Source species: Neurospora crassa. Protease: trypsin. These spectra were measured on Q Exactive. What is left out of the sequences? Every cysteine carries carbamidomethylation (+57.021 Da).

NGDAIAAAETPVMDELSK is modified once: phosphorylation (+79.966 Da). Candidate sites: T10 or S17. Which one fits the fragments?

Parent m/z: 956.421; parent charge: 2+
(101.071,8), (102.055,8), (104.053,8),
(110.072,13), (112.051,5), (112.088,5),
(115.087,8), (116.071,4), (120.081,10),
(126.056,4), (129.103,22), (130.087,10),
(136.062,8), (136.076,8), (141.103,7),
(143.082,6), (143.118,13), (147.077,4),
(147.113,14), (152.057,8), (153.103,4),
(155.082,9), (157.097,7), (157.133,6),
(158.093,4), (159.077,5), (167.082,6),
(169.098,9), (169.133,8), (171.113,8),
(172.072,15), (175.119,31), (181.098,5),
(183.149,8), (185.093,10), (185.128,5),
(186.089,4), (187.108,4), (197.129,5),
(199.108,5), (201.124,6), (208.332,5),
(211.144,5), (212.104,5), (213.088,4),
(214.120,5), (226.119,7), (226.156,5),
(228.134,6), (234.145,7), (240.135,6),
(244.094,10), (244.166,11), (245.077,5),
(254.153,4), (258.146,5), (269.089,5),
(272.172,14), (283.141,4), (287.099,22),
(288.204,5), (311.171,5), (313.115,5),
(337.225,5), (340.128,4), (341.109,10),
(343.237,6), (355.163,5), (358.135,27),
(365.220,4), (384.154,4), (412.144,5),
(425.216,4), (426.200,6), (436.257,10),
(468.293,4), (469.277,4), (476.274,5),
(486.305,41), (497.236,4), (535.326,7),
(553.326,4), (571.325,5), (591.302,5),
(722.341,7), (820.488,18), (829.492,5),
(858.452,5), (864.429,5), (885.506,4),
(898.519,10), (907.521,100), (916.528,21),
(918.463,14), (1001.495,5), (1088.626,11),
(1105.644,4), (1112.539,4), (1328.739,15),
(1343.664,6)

The ion evidence from y2 at 234.145, y6 at 722.341 and y8 at 918.463 matches a modified T10 and not a modification on S17. The modified residue is T10: NGDAIAAAET(+79.97)PVMDELSK.

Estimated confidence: 99%
Peak identities: 358.14 = b4, 129.10 = y1-H2O, 287.10 = b3, 172.07 = b2, 147.11 = y1, 918.46 = y8, 341.11 = b4-NH3, 130.09 = y1-NH3, 104.05 = imm M, 102.06 = imm E, 722.34 = y6, 234.15 = y2, 1343.66 = y13-H3PO4, 1001.50 = y9-H3PO4, 476.27 = y4, 591.30 = y5, 269.09 = b3-H2O, 340.13 = b4-H2O